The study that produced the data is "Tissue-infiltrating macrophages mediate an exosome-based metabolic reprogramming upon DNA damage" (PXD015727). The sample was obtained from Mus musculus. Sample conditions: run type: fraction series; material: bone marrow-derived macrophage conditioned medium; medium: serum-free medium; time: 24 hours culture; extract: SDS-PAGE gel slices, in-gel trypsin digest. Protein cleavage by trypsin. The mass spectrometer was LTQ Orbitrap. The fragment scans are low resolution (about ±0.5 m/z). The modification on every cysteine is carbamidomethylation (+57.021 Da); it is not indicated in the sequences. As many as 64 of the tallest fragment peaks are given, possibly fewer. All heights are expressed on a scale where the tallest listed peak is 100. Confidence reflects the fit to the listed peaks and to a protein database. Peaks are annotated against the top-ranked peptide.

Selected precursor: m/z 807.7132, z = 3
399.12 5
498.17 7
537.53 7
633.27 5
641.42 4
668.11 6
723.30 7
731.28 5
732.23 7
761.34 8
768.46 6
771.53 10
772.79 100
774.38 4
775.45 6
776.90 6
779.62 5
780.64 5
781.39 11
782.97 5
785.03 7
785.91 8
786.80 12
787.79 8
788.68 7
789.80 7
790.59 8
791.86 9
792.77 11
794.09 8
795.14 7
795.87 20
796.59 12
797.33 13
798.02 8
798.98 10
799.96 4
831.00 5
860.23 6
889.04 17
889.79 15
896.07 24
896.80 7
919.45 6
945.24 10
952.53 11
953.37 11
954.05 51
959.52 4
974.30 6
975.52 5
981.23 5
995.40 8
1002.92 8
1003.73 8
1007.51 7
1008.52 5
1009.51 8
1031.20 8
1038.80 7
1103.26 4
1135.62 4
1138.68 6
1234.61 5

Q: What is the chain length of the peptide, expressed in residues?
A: It contains 20 residues.

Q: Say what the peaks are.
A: b13-H2O(2+) or b13-NH3(2+) at 772.79; y13(2+) at 795.87; y14(2+) at 889.04; b13(2+) at 781.39; y6 at 761.34; y16(2+) at 1002.92; y17(2+) at 1038.80; b5-H2O at 498.17; y8 at 1007.51; y11(2+) at 668.11; b4-H2O at 399.12; y5 at 633.27; y8 iso1 at 1008.52; b14(2+) at 831.00; y18(2+) at 1103.26; y9 at 1135.62

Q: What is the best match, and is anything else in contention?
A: ESEAVEWQQKAQM[+15.9949]VQEDLEK
Confidence: near certain
Next best: none

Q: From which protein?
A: Moesin (Msn, P26041), residues 439 to 458.